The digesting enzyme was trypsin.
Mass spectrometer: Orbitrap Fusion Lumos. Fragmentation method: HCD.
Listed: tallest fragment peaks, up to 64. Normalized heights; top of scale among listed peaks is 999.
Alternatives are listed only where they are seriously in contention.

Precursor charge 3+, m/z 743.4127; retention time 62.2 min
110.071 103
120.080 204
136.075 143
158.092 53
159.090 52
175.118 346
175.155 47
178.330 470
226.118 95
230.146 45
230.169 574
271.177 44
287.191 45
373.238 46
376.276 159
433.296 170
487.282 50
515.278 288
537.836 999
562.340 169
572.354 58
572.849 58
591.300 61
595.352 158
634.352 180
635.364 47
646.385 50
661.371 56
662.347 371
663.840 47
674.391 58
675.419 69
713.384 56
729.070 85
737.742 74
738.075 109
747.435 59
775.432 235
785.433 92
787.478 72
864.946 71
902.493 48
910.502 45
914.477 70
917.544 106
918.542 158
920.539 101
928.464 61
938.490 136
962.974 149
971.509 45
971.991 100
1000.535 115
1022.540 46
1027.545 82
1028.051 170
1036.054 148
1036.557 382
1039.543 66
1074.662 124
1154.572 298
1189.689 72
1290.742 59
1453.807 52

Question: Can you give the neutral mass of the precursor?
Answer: First m/z − 1.00728, then × 3: 2227.216 Da.

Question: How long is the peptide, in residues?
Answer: Peptide length = 15 residues.

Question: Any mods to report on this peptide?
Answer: Yes, this peptide has a TMT 6/10/11-plex tag on the N-terminus, deamidation on N8, a TMT 6/10/11-plex tag on K10 and carbamidomethylation on C11.

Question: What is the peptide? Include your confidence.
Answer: (+229.16)-GNNFLYTN(+0.98)GK(+229.16)C(+57.02)VILR - 0.99

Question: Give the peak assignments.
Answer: y1 175.118, y7 1074.662, y7^2+ 537.836, y8 1189.689, y8^2+ 595.352, y9 1290.742, y10 1453.807, y14^2+ 971.509, b1 287.191, b3 515.278, b4 662.347, b5 775.432, b6 938.490, b7 1039.543, b8 1154.572, b11^2+ 864.946, b12^2+ 914.477, b14^2+ 1027.545, y1-NH3 158.092, y2-NH3 271.177, a2 373.238, a3 487.282, a4 634.352, a5 747.435, a6 910.502, prec-NH3^3+ 737.742, int(GK(+229.16)C(+57.02)V) 674.391, immonium F 120.080, immonium Y 136.075, intact tag 230.169, prec-NH3^3+ isotope 738.075, b14^2+ isotope 1028.051

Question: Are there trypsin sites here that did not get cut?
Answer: Yes, 1: after K10.